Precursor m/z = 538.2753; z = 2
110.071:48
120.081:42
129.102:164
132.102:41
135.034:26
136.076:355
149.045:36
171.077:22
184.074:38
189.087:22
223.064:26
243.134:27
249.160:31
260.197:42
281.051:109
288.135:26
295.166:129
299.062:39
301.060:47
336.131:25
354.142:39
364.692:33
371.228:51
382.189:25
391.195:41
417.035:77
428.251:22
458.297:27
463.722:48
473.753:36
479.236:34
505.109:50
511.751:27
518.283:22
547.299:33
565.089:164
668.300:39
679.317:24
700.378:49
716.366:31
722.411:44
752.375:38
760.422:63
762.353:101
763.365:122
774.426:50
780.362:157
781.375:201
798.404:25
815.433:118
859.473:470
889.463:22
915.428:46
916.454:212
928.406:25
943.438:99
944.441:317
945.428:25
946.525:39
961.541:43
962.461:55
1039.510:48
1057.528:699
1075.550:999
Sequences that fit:
  SEHGEKLYL, probability 99%
Mods: none; Elemental formula: C48H74N12O16; Calculated monoisotopic mass: 1074.5346 Da; Error: +1.4 ppm; Intensity explained: 53%; Bonds covered: 5 of 8; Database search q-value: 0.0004; Source protein: Cytoplasmic protein NCK2 (NCK2, O43639); Taxon: Homo sapiens; Residues whose order the peaks leave open: S1-E2, G4-K6
Ions assigned: 110.071 imm H; 132.102 y1; 136.076 imm Y; 189.087 a2; 295.166 y2; 336.131 b3-H2O; 354.142 b3; 371.228 internal EKL; 382.189 b7-H2O++; 391.195 b7++; 428.251 internal GEKL; 463.722 b8-H2O++; 668.300 b6; 722.411 y6; 763.365 b7-H2O; 781.375 b7; 859.473 y7; 916.454 a8; 944.441 b8; 1075.550 prec

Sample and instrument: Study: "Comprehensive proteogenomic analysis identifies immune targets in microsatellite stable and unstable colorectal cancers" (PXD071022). Organism: Homo sapiens. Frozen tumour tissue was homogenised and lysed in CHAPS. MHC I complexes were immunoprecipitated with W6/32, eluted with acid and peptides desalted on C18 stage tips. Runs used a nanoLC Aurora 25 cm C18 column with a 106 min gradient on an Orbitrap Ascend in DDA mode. Recorded for this sample: material: primary tumor tissue (colon); clinical group: colorectal adenocarcinoma; extract: HLA class I peptides (W6/32 immunoprecipitation). Which protease was used? None; the peptides were measured undigested. MS used: Orbitrap Ascend.